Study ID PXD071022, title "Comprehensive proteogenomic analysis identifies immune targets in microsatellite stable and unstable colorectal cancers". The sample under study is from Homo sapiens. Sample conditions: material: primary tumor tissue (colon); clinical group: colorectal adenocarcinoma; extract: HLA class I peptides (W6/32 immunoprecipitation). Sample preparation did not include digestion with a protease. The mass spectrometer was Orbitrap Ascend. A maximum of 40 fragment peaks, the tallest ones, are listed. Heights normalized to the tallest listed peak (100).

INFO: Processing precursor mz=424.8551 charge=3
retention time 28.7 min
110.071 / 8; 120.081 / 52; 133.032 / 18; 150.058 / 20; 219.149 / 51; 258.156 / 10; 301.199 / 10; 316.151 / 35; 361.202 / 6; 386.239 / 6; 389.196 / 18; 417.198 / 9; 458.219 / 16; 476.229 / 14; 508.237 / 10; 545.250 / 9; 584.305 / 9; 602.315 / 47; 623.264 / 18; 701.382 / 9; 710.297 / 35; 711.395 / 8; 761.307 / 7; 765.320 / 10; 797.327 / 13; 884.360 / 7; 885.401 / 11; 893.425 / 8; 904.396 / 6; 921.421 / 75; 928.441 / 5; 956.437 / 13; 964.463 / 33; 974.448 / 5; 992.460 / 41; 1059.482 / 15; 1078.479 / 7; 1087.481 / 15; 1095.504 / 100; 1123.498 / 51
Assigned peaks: a10 1095.504; b8 921.421; b10 1123.498; b9 992.460; y6 710.297; a9 964.463; y1 150.058; y5 623.264; b3 389.196; b4-H2O 458.219; b4 476.229; y7 797.327; b7 765.320; y4 508.237; b2 258.156; b5-H2O 545.250; a8 893.425; y8 884.360; b8-NH3 904.396; a3 361.202; b9-H2O 974.448
Proposed peptide: RTMSSSDRAMM
ID confidence: 99%
Also possible: -
Elemental formula: C47H85N17O18S3
Theoretical neutral mass: 1271.5421 Da
Mass error: +1.1 ppm
Cleavages seen: 9 of 10
Protein match: Transcription initiation factor IIB (GTF2B, Q00403)
Position in protein: 105-115
Organism: Homo sapiens
Residues the ladder does not order: R1-T2